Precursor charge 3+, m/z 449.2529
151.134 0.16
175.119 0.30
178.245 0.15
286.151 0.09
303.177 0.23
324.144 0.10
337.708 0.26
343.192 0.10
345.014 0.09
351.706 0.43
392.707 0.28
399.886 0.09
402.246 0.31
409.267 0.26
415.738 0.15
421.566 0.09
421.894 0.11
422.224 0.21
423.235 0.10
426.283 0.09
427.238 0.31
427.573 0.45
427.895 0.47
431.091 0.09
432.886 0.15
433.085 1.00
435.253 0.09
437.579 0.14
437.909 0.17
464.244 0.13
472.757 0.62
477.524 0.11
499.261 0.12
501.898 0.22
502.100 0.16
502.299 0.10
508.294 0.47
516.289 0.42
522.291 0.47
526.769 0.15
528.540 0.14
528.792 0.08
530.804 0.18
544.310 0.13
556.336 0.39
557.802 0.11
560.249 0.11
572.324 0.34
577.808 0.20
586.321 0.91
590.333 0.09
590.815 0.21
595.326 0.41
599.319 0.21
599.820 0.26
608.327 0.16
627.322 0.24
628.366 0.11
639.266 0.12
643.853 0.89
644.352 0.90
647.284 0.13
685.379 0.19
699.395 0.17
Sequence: RRLFEQNVQR
Probability correct: 0.99
Modifications: none | Chemical formula: C57H96N22O16 | Calculated mass: 1344.7375 Da | Explained intensity: 43% | Taxon: Homo sapiens
Assigned peaks:
mz,ion
175.12,y1
303.18,y2
402.25,y3
516.29,y4
644.35,y5
595.33,y9++
351.71,b5++
415.74,b6++
472.76,b7++
522.29,b8++
586.32,b9++
286.15,y2-NH3
499.26,y4-NH3
627.32,y5-NH3
409.27,b3-NH3
556.34,b4-NH3
685.38,b5-NH3
343.19,b5-NH3++
464.24,b7-NH3++
577.81,b9-NH3++

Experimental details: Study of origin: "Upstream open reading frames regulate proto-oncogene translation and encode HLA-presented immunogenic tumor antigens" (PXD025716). The sample is from Homo sapiens. Recorded for this sample: material: CD34-enriched hematopoietic progenitor cells from mobilized blood; clinical group: benign (no hematological malignancy); extract: HLA class I peptides (W6/32 immunoaffinity); method: nano-LC-MS/MS, Orbitrap Fusion Lumos, CID, positive. The spectra come from peptides that were not subjected to protease digestion. Fragmentation: CID.